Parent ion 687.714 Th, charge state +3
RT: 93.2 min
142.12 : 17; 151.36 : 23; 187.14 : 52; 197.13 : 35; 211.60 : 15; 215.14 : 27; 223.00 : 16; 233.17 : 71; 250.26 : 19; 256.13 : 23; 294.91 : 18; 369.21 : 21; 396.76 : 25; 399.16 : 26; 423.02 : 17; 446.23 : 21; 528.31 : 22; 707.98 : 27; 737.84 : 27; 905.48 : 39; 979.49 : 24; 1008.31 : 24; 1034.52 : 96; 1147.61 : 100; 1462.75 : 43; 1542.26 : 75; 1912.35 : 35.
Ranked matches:
* ITATIVDSLIEEMASALKR | strong, 90%
Chemical formula: C89H157N23O30S
Monoisotopic mass: 2060.1187 Da
Matched intensity: 44%
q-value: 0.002
Fragment ions: a2 (187.14), b2-H2O (197.13), b2 (215.14), b4-H2O (369.21), y8 (905.48), y9 (1034.52), y10 (1147.61), y13 (1462.75)

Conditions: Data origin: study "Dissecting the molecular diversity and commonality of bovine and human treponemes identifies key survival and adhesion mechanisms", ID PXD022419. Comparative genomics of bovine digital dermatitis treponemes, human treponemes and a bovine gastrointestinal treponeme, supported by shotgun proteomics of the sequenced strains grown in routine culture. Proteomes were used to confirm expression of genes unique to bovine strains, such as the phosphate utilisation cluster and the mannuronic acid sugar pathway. Recorded for this sample: organism: Treponema phagedenis; material: cell pellet. For digestion, trypsin was used. The mass spectrometer was Q Exactive.